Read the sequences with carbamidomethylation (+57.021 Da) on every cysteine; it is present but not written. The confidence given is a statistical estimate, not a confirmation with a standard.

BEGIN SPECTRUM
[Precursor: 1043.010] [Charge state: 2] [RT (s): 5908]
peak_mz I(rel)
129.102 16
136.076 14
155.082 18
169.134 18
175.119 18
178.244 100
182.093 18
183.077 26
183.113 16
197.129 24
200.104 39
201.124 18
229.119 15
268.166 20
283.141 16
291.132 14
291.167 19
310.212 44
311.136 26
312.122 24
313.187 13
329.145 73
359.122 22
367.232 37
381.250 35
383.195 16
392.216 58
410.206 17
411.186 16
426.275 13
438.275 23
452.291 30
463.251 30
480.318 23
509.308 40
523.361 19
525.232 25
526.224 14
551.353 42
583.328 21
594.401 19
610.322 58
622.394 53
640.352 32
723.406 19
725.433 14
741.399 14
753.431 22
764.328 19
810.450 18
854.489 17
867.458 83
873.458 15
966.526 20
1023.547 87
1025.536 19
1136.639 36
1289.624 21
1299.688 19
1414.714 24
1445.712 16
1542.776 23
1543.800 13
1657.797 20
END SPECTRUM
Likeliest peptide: QAEVDGADYLGVGSIFATGSK
Conf.: 0.99
Monoisotopic mass: 2084.0062 Da
Matched intensity: 51%
Backbone bonds with an ion: 16 of 20
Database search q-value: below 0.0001
From protein: Thiamine-phosphate synthase (thiE, Q2RGI8)
Residues: 116-136
Neutral mass: 2084.005 Da
Ion assignments:
129.10	y1-18
136.08	immonium Y
182.09	b2-18
183.08	b2-17
183.11	int. SI-18
200.10	b2
201.12	int. SI
229.12	int. EV
291.17	y3
311.14	b3-18
312.12	b3-17
329.15	b3
359.12	int. DGAD
392.22	y4
410.21	b4-18
411.19	b4-17
463.25	y5
525.23	b5-18
526.22	b5-17
610.32	y6
723.41	y7
810.45	y8
867.46	y9
966.53	y10
1023.55	y11
1136.64	y12
1299.69	y13
1414.71	y14
1542.78	y16
1657.80	y17

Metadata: Material from Moorella thermoacetica ATCC 39073 was analysed. The sample: strain: ATCC 39073. The protease here was trypsin. Recorded with HCD fragmentation (instrument: Orbitrap Fusion Lumos).